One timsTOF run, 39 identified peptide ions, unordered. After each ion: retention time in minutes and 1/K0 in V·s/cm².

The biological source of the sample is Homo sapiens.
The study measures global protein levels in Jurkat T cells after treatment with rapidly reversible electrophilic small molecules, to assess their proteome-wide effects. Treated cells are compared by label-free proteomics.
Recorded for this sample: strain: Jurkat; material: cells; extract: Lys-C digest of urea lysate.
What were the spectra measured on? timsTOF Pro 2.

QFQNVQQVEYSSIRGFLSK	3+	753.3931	39.1	0.972
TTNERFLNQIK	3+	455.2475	24.9	0.721
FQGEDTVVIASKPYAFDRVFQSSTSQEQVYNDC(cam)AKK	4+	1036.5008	35.9	1.099
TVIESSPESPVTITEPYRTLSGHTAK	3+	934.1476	31.8	1.046
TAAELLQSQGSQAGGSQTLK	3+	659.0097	27.3	0.913
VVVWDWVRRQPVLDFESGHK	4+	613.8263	39.6	0.794
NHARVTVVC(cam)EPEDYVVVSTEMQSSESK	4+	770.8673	32.1	0.982
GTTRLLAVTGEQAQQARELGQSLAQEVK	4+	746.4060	38.4	0.938
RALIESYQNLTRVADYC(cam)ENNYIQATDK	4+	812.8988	36.1	0.997
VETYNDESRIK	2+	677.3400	18.1	0.941
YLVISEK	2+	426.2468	27.1	0.753
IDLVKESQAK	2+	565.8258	21.0	0.872
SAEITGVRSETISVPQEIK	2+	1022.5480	30.5	1.212
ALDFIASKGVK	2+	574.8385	27.9	0.907
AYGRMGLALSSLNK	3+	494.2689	30.7	0.790
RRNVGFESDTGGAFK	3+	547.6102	21.6	0.774
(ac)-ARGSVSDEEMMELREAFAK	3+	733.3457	38.3	0.923
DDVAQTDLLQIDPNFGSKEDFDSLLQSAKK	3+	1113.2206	43.5	1.086
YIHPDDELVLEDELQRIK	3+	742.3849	37.7	0.982
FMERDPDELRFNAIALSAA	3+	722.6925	39.6	0.859
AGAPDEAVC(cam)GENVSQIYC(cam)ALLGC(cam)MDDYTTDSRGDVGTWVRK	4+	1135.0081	48.2	1.156
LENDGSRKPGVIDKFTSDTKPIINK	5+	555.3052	26.7	0.837
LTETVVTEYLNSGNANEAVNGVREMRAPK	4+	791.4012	36.4	0.977
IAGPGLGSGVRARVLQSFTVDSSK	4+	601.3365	34.1	0.887
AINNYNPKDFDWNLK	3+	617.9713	34.7	0.862
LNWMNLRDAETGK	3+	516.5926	32.7	0.795
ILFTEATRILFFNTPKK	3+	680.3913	42.5	0.890
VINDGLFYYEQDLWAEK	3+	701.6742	45.2	0.894
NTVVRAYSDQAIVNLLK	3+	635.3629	38.3	0.890
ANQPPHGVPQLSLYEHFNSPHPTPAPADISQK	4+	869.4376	32.2	0.983
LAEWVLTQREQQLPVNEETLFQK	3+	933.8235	40.7	0.977
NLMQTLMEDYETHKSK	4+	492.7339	38.9	0.738
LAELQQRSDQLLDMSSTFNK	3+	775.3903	36.4	0.978
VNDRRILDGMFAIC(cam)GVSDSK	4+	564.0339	36.5	0.840
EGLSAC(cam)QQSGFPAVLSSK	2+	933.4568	34.8	1.090
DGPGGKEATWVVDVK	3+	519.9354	30.3	0.772
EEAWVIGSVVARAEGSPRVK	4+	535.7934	35.9	0.800
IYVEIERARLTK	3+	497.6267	26.5	0.739
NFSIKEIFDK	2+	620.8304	36.8	0.903